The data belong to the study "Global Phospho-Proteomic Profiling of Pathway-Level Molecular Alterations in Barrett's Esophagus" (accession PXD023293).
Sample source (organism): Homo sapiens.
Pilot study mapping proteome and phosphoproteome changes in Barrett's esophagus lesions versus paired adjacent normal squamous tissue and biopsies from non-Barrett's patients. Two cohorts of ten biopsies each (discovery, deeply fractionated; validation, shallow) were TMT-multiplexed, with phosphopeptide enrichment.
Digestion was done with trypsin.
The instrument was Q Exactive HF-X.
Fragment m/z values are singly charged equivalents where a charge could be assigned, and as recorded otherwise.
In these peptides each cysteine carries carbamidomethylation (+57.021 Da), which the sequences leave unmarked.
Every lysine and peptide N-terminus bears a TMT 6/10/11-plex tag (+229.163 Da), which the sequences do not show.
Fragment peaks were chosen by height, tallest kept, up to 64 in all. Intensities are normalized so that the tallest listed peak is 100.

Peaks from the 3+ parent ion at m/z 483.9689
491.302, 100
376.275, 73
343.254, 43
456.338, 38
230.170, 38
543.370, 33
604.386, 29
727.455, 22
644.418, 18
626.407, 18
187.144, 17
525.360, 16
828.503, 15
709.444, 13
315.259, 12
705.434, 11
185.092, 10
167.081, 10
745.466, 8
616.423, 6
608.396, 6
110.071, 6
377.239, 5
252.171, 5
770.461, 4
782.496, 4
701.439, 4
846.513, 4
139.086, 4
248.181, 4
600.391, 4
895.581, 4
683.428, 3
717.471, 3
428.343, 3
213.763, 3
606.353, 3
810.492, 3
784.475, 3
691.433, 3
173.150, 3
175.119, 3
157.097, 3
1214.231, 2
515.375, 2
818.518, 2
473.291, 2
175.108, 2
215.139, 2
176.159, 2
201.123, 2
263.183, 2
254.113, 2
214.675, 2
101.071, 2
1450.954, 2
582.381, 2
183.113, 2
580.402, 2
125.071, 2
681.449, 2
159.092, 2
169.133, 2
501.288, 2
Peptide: IISTTTLN[+0.9840]K
Posterior probability: 99%
Mods: deamidation on N8
Theoretical neutral mass: 1448.8856 Da
Cleavages seen: 8 of 8
Protein: Keratin, type II cytoskeletal 4 (KRT4, P19013)
Organism: Homo sapiens
Explained peaks:
491.302, 100 (y2)
376.275, 73 (y1)
343.254, 43 (b1)
456.338, 38 (b2)
230.170, 38 (tag ion)
543.370, 33 (b3)
604.386, 29 (y3)
727.455, 22 (b5-H2O)
644.418, 18 (b4)
626.407, 18 (b4-H2O)
187.144, 17 (internal TL-CO)
525.360, 16 (b3-H2O)
828.503, 15 (b6-H2O)
709.444, 13 (?)
315.259, 12 (a1)
705.434, 11 (y4)
185.092, 10 (?)
167.081, 10 (?)
745.466, 8 (b5)
616.423, 6 (a4)
608.396, 6 (?)
110.071, 6 (?)
377.239, 5 (?)
252.171, 5 (?)
770.461, 4 (?)
782.496, 4 (?)
701.439, 4 (?)
846.513, 4 (b6)
139.086, 4 (?)
248.181, 4 (?)
600.391, 4 (?)
895.581, 4 (?)
683.428, 3 (?)
717.471, 3 (a5)
428.343, 3 (a2)
213.763, 3 (?)
606.353, 3 (?)
810.492, 3 (?)
784.475, 3 (?)
691.433, 3 (?)
173.150, 3 (?)
175.119, 3 (?)
157.097, 3 (?)
1214.231, 2 (?)
515.375, 2 (a3)
818.518, 2 (a6)
473.291, 2 (y2-H2O)
175.108, 2 (?)
215.139, 2 (internal TL)
176.159, 2 (?)
201.123, 2 (internal IS)
263.183, 2 (?)
254.113, 2 (?)
214.675, 2 (?)
101.071, 2 (?)
1450.954, 2 (?)
582.381, 2 (?)
183.113, 2 (internal IS-H2O)
580.402, 2 (?)
125.071, 2 (?)
681.449, 2 (?)
159.092, 2 (?)
169.133, 2 (?)
501.288, 2 (?)